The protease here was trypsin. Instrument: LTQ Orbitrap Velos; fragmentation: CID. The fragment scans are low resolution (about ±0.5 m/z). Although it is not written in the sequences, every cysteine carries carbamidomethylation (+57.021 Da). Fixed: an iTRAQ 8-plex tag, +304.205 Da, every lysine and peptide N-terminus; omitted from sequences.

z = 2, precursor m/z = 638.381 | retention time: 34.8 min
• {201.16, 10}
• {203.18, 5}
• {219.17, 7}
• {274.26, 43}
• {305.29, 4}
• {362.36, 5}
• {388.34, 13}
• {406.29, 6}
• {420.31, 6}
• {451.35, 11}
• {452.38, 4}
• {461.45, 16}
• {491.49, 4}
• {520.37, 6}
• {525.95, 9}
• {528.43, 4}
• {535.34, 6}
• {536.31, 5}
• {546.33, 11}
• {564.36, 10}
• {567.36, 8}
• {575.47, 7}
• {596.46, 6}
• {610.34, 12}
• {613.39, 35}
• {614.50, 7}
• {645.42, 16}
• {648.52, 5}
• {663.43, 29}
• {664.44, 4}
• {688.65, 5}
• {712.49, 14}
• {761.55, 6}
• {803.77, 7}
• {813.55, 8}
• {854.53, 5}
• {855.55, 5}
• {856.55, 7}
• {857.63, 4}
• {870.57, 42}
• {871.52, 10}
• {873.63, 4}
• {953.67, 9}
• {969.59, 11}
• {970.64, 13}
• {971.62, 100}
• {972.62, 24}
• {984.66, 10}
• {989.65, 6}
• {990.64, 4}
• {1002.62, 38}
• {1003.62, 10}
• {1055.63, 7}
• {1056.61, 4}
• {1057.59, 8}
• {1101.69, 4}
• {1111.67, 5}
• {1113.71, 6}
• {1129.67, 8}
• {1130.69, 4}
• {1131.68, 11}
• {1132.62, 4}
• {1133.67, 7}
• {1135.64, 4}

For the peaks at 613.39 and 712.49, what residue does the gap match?
It works out to 99.10, which fits valine (V) (residue mass 99.07).

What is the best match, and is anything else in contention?
TGTVPLEVR, confident

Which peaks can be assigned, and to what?
274.26 is y2 +VR, 613.39 is y5 +PLE, 712.49 is y6 +V, 813.55 is y7 +T, 870.57 is y8 +G, 406.29 is b1 +T, 564.36 is b3 +GT, 663.43 is b4 +V, 873.63 is b6 +PL, 1002.62 is b7 +E, 1101.69 is b8 +V, 596.46 is y5-17, 546.33 is b3-18, 645.42 is b4-18, 855.55 is b6-18, 984.66 is b7-18, 614.50 is y5 13C, 664.44 is b4 13C, 871.52 is y8 13C, 1003.62 is b7 13C

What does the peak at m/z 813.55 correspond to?
At m/z 813.55: y7, corresponding to the last 7 residues (TVPLEVR), charge 1+.

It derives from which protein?
Fatty acid synthase (Fasn, P12785, Rattus norvegicus), residues 928 to 936.

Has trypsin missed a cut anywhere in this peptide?
No site was missed.